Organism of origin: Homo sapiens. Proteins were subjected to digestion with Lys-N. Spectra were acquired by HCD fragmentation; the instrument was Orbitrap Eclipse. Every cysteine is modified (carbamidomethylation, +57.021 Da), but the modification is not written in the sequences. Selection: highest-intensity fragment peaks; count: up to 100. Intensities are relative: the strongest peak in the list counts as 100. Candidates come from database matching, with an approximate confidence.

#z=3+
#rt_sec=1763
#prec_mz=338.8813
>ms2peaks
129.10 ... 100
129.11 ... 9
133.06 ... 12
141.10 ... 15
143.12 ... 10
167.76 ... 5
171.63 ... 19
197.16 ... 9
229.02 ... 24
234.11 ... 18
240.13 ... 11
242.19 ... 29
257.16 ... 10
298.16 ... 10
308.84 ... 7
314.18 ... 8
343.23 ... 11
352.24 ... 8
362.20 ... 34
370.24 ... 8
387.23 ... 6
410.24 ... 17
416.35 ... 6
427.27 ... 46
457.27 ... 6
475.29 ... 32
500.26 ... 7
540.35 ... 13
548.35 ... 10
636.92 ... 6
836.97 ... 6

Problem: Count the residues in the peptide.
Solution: 9 residues.

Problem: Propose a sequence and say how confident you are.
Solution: KQIGIIKTN
Chance of being right: 99%

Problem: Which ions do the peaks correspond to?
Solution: y(1) 133.06, y(2) 234.11, b(2)-NH3 240.13, int(IK) 242.19, b(2) 257.16, int(IKT) 343.23, b(3)-H2O 352.24, y(3) 362.20, b(3) 370.24, b(4)-NH3 410.24, b(4) 427.27, y(4)-H2O 457.27, y(4) 475.29, b(5) 540.35

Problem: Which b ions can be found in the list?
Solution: b2, b3, b4 and b5.

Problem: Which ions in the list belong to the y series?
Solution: y1, y2, y3 and y4.

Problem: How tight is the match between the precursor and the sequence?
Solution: Theory gives m/z 338.8817; the error is then -1.2 ppm.